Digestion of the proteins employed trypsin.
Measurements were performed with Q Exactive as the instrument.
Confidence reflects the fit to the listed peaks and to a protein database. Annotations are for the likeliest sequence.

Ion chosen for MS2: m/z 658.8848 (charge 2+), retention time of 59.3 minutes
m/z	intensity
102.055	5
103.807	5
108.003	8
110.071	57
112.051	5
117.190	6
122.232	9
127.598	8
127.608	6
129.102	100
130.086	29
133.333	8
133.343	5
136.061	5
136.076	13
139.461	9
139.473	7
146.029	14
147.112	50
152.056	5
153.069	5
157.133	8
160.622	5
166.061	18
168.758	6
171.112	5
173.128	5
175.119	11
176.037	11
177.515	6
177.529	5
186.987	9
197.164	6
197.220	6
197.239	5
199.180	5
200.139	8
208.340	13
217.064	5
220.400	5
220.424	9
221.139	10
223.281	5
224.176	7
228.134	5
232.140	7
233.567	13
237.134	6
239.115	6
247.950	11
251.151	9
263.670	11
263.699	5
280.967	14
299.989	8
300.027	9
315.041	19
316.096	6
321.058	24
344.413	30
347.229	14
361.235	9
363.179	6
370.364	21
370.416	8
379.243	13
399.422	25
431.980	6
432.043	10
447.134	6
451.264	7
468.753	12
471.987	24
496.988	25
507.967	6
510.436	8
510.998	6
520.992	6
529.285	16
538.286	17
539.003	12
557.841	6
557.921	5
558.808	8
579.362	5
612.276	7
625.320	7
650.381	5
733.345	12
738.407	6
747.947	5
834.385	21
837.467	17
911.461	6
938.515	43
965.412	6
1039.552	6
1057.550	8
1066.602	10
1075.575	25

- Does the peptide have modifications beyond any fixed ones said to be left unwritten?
  The answer is no.

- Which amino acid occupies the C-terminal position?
  Lysine (K)

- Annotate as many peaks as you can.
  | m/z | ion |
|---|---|
| 147.112 | y(1) |
| 347.229 | y(3) |
| 625.320 | y(5) |
| 738.407 | y(6) |
| 837.467 | y(7) |
| 938.515 | y(8) |
| 1075.575 | y(9) |
| 538.286 | y(9)(2+) |
| 379.243 | b(3) |
| 579.362 | b(5) |
| 1057.550 | b(9) |
| 529.285 | b(9)(2+) |
| 129.102 | y(1)-18 |
| 130.086 | y(1)-17 |
| 224.176 | b(2)-18 |
| 361.235 | b(3)-18 |
| 1039.552 | b(9)-18 |
| 451.264 | internal IHTV |
| 110.071 | immonium H |
| 136.076 | immonium Y |

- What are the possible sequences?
  1) KIHTVIYDSLK, 99%

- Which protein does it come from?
  DNA polymerase (2, P03680, Bacillus phage), residues 114 to 124.

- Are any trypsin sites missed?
  The missed-cleavage count is 1, with no cut after K1.

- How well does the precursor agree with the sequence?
  Theoretical m/z = 658.8823, thus error = +3.8 ppm.

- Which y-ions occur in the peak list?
  y1, y3, y5, y6, y7, y8 and y9.